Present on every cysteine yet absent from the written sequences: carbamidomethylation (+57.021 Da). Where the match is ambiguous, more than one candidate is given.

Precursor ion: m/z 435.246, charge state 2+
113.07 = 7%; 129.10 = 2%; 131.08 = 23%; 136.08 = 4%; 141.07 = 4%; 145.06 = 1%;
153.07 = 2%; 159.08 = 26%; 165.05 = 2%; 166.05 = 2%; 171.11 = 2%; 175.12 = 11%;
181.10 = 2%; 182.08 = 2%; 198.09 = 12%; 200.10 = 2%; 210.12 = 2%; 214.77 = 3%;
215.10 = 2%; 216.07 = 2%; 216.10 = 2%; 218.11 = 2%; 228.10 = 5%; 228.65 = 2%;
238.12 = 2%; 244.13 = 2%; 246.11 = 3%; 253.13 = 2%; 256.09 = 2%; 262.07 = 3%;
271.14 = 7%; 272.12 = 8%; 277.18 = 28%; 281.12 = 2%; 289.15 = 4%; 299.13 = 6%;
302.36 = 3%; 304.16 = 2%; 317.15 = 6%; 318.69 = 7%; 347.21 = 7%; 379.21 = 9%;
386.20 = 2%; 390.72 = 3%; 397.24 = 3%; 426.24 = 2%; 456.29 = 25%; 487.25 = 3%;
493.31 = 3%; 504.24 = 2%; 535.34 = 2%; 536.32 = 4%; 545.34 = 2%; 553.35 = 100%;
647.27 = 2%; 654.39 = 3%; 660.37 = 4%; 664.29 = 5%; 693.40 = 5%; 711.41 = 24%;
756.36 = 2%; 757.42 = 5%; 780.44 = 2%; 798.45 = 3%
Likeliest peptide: ASGTPPALR
Estimated probability: 0.99
PTMs: none
Molecular formula: C37H64N12O12
Backbone bonds with an ion: 6 of 8
Observed mass: 868.477 Da
Residues whose order the peaks leave open: P6-L8
Fragment matches:
113.07 = 7% "?"; 129.10 = 2% "?"; 131.08 = 23% "a2"; 136.08 = 4% "?"; 141.07 = 4% "b2-H2O"; 145.06 = 1% "int(SG)";
153.07 = 2% "?"; 159.08 = 26% "b2"; 165.05 = 2% "?"; 166.05 = 2% "?"; 171.11 = 2% "?"; 175.12 = 11% "y1";
181.10 = 2% "?"; 182.08 = 2% "?"; 198.09 = 12% "b3-H2O"; 200.10 = 2% "?"; 210.12 = 2% "?"; 214.77 = 3% "?";
215.10 = 2% "?"; 216.07 = 2% "?"; 216.10 = 2% "b3"; 218.11 = 2% "?"; 228.10 = 5% "int(SGT-H2O)"; 228.65 = 2% "y4²⁺";
238.12 = 2% "?"; 244.13 = 2% "?"; 246.11 = 3% "int(SGT)"; 253.13 = 2% "?"; 256.09 = 2% "?"; 262.07 = 3% "?";
271.14 = 7% "?"; 272.12 = 8% "?"; 277.18 = 28% "y5²⁺"; 281.12 = 2% "?"; 289.15 = 4% "a4"; 299.13 = 6% "b4-H2O";
302.36 = 3% "?"; 304.16 = 2% "?"; 317.15 = 6% "b4"; 318.69 = 7% "y6-H2O²⁺"; 347.21 = 7% "y7-H2O²⁺"; 379.21 = 9% "?";
386.20 = 2% "?"; 390.72 = 3% "y8-H2O²⁺"; 397.24 = 3% "?"; 426.24 = 2% "precursor-H2O²⁺"; 456.29 = 25% "y4"; 487.25 = 3% "?";
493.31 = 3% "?"; 504.24 = 2% "?"; 535.34 = 2% "?"; 536.32 = 4% "y5-NH3"; 545.34 = 2% "?"; 553.35 = 100% "y5";
647.27 = 2% "?"; 654.39 = 3% "y6"; 660.37 = 4% "?"; 664.29 = 5% "?"; 693.40 = 5% "y7-H2O"; 711.41 = 24% "y7";
756.36 = 2% "?"; 757.42 = 5% "?"; 780.44 = 2% "y8-H2O"; 798.45 = 3% "y8"

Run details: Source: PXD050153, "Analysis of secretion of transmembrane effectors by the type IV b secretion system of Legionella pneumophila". The sample originates from Legionella pneumophila. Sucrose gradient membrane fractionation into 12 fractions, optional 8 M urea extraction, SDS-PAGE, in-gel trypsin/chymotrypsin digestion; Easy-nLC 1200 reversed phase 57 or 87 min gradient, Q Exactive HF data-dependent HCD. Peptides were generated by digestion with trypsin. Fragmentation mode: HCD.